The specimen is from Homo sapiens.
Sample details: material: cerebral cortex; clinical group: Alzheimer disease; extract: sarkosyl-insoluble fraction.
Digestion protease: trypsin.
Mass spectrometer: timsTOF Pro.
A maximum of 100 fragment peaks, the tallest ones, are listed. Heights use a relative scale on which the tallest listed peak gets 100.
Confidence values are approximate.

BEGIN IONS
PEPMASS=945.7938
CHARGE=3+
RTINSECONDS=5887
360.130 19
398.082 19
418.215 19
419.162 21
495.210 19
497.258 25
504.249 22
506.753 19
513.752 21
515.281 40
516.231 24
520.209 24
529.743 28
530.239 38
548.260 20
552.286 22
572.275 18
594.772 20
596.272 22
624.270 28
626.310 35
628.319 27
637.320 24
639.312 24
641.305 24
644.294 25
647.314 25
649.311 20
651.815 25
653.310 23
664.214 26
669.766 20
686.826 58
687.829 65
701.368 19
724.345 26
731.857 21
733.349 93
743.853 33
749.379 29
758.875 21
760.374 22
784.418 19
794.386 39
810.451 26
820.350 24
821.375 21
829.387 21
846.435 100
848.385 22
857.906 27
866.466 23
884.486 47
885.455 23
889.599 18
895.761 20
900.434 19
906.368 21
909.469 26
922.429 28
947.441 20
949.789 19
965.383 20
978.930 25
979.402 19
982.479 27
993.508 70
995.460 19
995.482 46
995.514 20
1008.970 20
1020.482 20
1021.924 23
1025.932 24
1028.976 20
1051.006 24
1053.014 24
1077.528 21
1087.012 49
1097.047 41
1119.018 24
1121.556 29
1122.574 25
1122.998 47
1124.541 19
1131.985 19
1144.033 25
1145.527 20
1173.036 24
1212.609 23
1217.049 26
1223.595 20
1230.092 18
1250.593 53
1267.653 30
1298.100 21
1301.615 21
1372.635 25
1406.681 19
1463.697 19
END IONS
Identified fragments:
  418.215 y3+ +C[+71.0371]PK
  733.349 y6+ +SDI
  846.435 y7+ +I
  993.508 y8+ +F
  497.258 y8++
  1121.556 y9+ +Q
  1250.593 y10+ +E
  1406.681 y12+ +GV
  1463.697 y13+ +G
  594.772 b10++
  1301.615 b11+ +L
  1372.635 b12+ +A
  686.826 b12++
  743.853 b14++ +GG
  857.906 b16++ +VE
  995.460 b18++ +QF
  628.319 y5-H2O+
  552.286 y9-H2O++
  758.875 y14-H2O++
  1087.012 b20-NH3++
  1144.033 b21-H2O++
Suggested sequence: AIHYALNC[+71.0371]C[+71.0371]GLAGGVEQFISDIC[+71.0371]PK
Certainty: 0.90
Modified residues: propionamide on C8, propionamide on C9 and propionamide on C23
Formula: C124H195N33O37S3
Calculated mass: 2834.3554 Da
Precursor mass error: +1.5 ppm
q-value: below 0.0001
Protein match: CD9 antigen (CD9, P21926)
Organism: Homo sapiens
Measured neutral mass: 2834.360 Da
Residues the ladder does not order: A1-G10, S20-I22, C23-K25